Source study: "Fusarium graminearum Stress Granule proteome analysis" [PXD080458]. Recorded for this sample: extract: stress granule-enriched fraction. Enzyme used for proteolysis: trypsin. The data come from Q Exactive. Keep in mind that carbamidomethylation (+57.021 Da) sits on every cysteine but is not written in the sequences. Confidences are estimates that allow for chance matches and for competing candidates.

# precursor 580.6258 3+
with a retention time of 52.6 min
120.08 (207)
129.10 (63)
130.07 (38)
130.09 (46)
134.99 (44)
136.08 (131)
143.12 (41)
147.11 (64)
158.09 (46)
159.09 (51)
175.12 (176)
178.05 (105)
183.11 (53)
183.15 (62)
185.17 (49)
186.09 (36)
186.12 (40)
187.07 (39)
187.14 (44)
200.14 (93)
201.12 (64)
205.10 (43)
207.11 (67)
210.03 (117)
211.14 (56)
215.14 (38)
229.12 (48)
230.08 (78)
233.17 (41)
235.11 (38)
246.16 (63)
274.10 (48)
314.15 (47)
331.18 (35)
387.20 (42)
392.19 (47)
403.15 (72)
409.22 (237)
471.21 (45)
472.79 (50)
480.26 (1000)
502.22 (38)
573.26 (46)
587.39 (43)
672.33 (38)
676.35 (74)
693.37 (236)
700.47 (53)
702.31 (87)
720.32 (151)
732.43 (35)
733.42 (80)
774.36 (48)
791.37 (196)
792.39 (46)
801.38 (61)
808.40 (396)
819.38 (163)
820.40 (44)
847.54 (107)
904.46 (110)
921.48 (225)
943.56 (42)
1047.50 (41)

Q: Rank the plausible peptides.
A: FGLSGEEVLDNVAYAR
Match confidence: 0.99

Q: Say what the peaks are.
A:
mz,ion
120.08,immonium F
136.08,immonium Y
158.09,y1-NH3
175.12,y1
183.11,int LS-H2O
187.07,int GE
201.12,int LS
205.10,b2
207.11,int AY-CO
229.12,int EV
230.08,int DN
235.11,int AY
246.16,y2
274.10,int SGE
392.19,y3-NH3
403.15,int SGEE
409.22,y3
480.26,y4
693.37,y6
702.31,b7-H2O
720.32,b7
791.37,y7-NH3
801.38,b8-H2O
808.40,y7
819.38,b8
904.46,y8-NH3
921.48,y8
1047.50,b10

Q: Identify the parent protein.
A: DNA repair protein RAD51 (FUG_LOCUS257724, A0A4U9FG59, Gibberella zeae), residues 179 to 194.

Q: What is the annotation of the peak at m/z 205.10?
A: The peak at m/z 205.10 is the ion b2, which here means the first 2 residues (FG), charge 1+.

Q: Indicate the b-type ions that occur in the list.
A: b2, b7, b8 and b10.

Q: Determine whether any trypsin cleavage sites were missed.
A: No, none.